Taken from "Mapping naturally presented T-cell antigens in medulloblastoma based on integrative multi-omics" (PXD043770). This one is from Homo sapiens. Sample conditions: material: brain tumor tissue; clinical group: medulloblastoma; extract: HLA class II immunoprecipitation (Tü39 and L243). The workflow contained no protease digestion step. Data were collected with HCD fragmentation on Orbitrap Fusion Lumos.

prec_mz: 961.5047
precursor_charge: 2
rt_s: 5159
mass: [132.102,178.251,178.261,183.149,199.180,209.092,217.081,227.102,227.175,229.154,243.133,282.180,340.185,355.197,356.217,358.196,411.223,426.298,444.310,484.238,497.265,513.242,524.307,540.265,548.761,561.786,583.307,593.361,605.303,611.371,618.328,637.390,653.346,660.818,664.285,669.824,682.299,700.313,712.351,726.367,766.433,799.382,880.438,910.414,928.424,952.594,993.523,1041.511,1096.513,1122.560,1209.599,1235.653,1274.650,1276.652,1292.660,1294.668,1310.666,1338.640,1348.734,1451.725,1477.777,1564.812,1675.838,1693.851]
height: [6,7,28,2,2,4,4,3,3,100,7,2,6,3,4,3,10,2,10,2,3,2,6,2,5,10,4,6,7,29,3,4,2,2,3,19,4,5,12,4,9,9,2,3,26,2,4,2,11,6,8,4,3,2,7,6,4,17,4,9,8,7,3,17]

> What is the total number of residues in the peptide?
Its length is 17 residues.

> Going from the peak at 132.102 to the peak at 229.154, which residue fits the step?
The spacing of 97.052 matches proline (P), whose residue mass is 97.053.

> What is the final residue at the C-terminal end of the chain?
Residue: leucine or isoleucine (L/I).

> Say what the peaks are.
y1 at 132.102 | y2 at 229.154 | y3 at 358.196 | b2 at 217.081 | b6 at 700.313 | b7 at 799.382 | b8 at 928.424 | b9(2+) at 513.242 | b10 at 1096.513 | b10(2+) at 548.761 | b11 at 1209.599 | b11(2+) at 605.303 | b12 at 1338.640 | b12(2+) at 669.824 | b13 at 1451.725 | b13(2+) at 726.367 | b14 at 1564.812 | b15 at 1693.851 | y3-H2O at 340.185 | b6-H2O at 682.299 | b8-H2O at 910.414 | b12-H2O(2+) at 660.818 | b15-H2O at 1675.838 | int. LL-CO at 199.180 | int. PE-H2O at 209.092 | int. PE at 227.102 | int. LL at 227.175 | int. LE at 243.133 | int. PAL at 282.180 | int. PEK at 355.197 | int. LEL at 356.217 | int. EPAL at 411.223 | int. PEKE at 484.238 | int. PALEL at 524.307 | int. PEKEV at 583.307 | int. PALELL at 637.390 | int. PEKEVE at 712.351

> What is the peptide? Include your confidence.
{"TDPEKEVEPALELLEPI": "confident"}